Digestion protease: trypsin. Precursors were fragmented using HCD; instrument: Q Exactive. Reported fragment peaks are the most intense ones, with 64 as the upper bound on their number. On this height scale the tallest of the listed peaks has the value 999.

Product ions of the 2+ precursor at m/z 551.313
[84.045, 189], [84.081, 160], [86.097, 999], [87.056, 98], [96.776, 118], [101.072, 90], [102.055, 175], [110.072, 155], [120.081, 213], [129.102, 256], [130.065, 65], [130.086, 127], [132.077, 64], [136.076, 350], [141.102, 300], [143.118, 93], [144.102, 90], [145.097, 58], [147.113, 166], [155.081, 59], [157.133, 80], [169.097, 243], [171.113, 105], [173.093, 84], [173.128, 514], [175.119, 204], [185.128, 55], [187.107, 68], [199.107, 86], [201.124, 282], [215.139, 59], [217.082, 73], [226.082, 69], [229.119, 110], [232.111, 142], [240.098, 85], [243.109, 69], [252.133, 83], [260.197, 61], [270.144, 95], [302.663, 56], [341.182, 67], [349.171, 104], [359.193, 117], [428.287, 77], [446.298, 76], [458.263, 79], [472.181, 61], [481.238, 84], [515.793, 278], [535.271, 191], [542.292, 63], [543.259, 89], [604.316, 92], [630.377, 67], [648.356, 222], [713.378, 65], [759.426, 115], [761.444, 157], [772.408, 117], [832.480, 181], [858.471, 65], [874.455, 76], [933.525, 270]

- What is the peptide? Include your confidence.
  APTALLSVSDK
How sure: near certain
Next best: none

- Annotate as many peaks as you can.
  [(147.113, "y1"), (349.171, "y3"), (535.271, "y5"), (648.356, "y6"), (761.444, "y7"), (832.480, "y8"), (933.525, "y9"), (515.793, "y10++"), (169.097, "b2"), (270.144, "b3"), (341.182, "b4"), (129.102, "y1-H2O"), (130.086, "y1-NH3"), (458.263, "y9-H2O++"), (252.133, "b3-H2O"), (141.102, "a2"), (84.081, "Imm-K-NH3"), (86.097, "Imm-L/I")]

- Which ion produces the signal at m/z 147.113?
  What appears at m/z 147.113 is y1, namely the last residue (K), charge 1+.